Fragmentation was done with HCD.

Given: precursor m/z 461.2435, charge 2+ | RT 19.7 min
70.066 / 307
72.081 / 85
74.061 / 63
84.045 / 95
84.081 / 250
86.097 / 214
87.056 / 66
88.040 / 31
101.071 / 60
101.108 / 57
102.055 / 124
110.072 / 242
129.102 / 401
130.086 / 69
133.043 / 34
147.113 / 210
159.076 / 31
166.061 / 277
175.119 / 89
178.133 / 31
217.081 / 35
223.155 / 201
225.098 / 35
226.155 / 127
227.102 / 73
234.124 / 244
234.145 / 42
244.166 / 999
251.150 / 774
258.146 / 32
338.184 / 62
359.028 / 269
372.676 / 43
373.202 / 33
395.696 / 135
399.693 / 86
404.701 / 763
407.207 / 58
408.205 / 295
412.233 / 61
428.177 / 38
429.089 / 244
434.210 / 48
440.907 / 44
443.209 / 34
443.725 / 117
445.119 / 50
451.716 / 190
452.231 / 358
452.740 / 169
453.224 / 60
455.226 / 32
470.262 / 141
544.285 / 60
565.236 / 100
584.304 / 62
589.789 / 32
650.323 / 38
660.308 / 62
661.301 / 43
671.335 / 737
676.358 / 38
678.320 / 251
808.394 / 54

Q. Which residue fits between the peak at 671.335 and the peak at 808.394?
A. The interval measures 137.059 and matches histidine (H), residue mass 137.059.

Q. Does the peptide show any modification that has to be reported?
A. Negative.

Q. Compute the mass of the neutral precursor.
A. Subtract 1.00728 from the m/z and multiply the result by 2: 920.472 Da.

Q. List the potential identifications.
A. LHSNPEPK
Est. probability: 0.99

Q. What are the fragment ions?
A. 244.166 y2 | 251.150 b2 | 404.701 y7^2+ | 671.335 y6 | 129.102 y1-H2O | 70.066 immonium P | 678.320 b6 | 84.081 immonium K-NH3 | 110.072 immonium H | 86.097 immonium L/I | 147.113 y1 | 223.155 a2 | 470.262 y4 | 395.696 y7-H2O^2+ | 226.155 y2-H2O | 102.055 immonium E | 84.045 immonium E-H2O | 227.102 internal-PE | 130.086 y1-NH3 | 87.056 immonium N | 338.184 b3 | 584.304 y5 | 660.308 b6-H2O | 101.108 immonium K | 808.394 y7 | 434.210 b4-H2O | 428.177 internal-SNPE | 650.323 a6 | 225.098 internal-HS

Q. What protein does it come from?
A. Kinesin-like protein KIF15 (KIF15, Q9NS87), residues 61 to 68.

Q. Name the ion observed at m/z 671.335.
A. It is y6 at m/z 671.335: the last 6 residues (SNPEPK), charge 1+.